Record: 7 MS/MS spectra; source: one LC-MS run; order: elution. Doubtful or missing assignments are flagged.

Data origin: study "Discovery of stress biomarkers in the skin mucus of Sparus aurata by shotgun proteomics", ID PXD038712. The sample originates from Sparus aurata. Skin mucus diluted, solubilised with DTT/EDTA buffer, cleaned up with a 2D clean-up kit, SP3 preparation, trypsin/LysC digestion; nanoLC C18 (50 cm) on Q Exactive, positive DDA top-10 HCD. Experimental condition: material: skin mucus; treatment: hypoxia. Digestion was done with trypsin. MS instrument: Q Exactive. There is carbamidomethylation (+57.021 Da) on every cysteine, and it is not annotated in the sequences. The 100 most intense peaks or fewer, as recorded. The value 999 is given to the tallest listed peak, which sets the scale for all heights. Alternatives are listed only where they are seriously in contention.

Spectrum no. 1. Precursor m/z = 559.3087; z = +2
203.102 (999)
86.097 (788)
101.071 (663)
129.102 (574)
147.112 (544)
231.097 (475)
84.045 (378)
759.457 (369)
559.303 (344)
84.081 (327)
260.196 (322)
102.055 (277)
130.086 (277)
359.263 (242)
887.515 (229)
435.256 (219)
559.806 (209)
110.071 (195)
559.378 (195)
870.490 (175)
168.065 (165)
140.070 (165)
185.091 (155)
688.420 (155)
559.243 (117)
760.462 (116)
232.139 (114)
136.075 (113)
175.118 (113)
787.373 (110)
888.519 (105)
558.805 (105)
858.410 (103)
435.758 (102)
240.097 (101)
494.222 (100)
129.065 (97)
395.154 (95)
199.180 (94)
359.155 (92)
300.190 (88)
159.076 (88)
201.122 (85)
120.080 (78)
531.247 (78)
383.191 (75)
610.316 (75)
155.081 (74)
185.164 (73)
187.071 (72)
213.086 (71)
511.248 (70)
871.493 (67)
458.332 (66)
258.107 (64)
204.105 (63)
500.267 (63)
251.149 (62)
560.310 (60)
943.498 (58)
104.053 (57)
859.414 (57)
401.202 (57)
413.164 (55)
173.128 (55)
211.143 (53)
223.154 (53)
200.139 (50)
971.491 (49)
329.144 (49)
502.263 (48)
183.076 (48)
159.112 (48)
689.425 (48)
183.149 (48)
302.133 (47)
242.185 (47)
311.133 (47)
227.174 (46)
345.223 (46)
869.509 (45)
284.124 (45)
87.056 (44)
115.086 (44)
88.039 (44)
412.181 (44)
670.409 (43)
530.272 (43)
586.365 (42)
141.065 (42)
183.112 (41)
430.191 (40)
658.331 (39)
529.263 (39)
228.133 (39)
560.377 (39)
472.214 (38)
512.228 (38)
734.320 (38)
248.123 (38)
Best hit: RMEIQEAIK
Confidence: possible, 40%
Annotation: imm. E-18 (84.05), imm. K-17 (84.08), imm. L/I (86.10), imm. Q (101.07), imm. E (102.06), imm. M (104.05), y1-18 (129.10), y1-17 (130.09), y1 (147.11), y2-18 (242.19), y2 (260.20), int(QEA-18) (311.13), int(QEA) (329.14), b4 (530.27), prec^2 (559.30), prec^2 iso1 (559.81), prec^2 iso2 (560.31), b5 (658.33), b6 (787.37), b7 (858.41), b7 iso1 (859.41), a8 (943.50), b8 (971.49)

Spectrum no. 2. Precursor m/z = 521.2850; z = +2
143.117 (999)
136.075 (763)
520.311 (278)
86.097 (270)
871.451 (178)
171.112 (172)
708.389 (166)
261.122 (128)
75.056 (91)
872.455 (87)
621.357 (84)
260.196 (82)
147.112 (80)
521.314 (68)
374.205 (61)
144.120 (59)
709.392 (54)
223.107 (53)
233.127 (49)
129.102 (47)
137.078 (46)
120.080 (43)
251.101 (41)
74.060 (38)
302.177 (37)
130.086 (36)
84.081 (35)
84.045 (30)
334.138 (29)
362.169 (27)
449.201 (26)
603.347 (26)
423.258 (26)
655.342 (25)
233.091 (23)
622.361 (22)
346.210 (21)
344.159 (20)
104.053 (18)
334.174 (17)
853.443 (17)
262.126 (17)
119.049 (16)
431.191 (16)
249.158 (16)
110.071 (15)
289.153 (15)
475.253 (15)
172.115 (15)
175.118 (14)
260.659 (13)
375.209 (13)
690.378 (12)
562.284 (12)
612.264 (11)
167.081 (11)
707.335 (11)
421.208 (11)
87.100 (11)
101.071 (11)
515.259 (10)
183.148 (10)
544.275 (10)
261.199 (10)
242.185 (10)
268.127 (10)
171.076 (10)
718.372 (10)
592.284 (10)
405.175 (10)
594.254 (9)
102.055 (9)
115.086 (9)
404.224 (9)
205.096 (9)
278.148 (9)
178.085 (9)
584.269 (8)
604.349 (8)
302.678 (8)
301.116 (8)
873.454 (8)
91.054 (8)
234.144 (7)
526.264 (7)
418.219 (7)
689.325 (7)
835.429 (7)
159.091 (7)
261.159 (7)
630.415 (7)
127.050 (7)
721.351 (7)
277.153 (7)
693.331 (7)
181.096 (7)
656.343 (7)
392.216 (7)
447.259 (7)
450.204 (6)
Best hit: unknown

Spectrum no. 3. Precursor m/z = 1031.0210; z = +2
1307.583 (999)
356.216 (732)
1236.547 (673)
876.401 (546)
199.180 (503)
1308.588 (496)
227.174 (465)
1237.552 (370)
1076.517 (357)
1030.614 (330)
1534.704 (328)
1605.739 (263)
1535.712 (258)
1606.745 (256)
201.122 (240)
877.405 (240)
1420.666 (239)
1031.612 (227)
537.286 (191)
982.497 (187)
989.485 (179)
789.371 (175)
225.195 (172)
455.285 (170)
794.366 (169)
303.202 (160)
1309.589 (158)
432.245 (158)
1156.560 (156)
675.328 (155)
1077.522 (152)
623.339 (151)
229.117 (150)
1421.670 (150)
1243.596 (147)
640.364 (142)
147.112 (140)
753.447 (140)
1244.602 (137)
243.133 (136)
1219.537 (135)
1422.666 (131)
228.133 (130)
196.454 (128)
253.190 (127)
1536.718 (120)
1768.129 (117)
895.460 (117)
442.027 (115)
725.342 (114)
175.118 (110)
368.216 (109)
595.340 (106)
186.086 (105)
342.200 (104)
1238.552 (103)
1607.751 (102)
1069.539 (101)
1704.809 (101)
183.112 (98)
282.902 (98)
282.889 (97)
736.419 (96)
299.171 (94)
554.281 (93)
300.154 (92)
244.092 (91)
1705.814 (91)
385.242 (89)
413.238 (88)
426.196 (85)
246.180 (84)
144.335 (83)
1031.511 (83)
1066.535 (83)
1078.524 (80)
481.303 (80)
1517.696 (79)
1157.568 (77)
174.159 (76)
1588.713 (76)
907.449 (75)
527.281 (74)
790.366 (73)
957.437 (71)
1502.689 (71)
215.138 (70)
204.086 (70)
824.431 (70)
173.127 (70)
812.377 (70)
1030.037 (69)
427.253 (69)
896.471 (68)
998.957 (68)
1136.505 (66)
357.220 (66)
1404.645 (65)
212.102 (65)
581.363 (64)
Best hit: no reliable match

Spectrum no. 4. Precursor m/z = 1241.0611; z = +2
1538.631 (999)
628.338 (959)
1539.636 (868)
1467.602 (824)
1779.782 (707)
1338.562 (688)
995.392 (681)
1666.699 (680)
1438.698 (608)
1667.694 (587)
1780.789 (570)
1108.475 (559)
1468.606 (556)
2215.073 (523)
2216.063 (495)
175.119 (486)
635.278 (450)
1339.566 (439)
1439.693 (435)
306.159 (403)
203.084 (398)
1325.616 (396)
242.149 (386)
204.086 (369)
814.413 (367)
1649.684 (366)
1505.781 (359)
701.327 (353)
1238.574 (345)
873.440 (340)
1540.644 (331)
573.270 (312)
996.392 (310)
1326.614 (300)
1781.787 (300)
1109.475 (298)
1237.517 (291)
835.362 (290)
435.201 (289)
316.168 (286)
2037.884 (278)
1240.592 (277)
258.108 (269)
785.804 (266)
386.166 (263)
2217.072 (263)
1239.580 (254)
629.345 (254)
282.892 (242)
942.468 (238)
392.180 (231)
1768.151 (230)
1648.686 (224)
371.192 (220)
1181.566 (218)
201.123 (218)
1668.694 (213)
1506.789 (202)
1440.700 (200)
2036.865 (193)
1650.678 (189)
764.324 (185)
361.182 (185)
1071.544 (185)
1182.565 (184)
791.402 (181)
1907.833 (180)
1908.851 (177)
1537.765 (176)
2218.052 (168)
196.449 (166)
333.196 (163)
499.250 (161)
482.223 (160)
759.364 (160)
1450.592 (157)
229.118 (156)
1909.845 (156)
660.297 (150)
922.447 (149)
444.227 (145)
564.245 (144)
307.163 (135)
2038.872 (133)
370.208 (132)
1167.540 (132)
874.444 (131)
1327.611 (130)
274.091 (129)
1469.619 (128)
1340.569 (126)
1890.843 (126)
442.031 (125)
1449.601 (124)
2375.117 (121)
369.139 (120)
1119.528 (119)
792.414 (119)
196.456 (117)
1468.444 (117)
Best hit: no reliable match

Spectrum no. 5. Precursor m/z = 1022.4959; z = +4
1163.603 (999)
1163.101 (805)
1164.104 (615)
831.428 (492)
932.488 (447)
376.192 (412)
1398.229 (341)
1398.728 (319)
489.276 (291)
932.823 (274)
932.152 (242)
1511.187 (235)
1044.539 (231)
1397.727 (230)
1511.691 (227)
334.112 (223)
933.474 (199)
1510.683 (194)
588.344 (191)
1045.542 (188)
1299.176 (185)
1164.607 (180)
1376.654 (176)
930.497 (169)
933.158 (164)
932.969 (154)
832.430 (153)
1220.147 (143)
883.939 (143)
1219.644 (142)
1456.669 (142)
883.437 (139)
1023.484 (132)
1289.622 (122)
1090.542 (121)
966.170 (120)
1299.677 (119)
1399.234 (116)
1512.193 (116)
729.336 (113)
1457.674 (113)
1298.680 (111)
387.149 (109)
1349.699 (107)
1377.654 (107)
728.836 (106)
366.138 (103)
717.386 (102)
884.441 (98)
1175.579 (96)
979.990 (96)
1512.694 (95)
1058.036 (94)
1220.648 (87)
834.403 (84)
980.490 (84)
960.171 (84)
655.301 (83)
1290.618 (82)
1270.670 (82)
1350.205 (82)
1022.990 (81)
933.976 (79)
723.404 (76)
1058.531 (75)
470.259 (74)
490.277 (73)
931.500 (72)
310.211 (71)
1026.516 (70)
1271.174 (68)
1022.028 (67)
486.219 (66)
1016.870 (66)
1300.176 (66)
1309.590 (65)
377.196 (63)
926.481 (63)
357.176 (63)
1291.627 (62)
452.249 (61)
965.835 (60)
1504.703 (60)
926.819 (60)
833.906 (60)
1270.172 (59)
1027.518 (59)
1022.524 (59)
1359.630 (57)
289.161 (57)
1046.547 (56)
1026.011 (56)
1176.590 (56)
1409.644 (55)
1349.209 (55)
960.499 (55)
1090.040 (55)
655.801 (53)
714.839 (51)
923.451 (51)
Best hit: unidentified

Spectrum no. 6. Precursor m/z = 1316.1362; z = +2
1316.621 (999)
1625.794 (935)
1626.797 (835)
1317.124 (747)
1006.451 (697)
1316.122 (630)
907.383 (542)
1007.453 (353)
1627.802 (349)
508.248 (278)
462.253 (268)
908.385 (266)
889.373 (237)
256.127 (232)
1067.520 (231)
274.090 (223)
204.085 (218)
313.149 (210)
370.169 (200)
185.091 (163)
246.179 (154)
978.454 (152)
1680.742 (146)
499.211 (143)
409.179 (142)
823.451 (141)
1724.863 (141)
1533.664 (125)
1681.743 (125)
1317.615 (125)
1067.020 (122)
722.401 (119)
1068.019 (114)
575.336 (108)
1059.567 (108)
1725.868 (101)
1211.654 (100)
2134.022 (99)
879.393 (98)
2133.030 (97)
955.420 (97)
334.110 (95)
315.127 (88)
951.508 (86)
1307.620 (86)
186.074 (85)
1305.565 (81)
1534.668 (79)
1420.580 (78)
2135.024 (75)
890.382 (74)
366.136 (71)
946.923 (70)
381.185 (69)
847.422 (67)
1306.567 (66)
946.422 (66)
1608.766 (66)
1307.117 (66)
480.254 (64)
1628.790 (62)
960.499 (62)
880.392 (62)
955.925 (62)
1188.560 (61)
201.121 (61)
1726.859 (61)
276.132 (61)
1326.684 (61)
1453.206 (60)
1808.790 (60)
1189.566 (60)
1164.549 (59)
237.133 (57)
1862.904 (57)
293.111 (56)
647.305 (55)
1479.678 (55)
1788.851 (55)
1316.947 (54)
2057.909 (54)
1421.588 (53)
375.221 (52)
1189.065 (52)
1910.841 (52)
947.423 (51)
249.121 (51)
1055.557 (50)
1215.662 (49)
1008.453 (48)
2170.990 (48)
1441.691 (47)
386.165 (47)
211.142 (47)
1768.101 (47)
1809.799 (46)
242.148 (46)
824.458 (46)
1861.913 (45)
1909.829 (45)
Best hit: not identified

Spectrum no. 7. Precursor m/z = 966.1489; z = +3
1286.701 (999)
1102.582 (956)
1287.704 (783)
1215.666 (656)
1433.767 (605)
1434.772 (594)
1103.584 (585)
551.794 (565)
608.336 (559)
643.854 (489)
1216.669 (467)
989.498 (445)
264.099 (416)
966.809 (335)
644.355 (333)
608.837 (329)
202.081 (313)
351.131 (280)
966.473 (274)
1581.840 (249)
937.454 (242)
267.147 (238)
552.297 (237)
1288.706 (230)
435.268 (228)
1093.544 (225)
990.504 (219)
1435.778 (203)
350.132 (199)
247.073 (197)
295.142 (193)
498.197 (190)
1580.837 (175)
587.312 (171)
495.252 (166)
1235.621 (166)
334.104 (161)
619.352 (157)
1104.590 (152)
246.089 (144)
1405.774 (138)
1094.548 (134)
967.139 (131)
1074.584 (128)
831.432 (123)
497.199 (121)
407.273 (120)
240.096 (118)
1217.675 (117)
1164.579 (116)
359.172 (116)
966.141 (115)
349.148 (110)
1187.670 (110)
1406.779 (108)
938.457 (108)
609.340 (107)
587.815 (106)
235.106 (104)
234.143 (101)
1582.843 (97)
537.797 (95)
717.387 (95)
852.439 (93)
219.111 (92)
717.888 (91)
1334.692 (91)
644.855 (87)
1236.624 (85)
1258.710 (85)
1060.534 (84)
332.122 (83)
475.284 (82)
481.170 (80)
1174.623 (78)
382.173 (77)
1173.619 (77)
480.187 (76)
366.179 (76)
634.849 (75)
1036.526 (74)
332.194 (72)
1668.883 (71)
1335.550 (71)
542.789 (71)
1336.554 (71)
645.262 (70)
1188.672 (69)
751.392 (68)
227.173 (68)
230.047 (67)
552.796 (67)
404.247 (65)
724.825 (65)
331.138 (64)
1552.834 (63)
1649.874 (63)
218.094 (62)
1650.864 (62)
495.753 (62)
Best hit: unidentified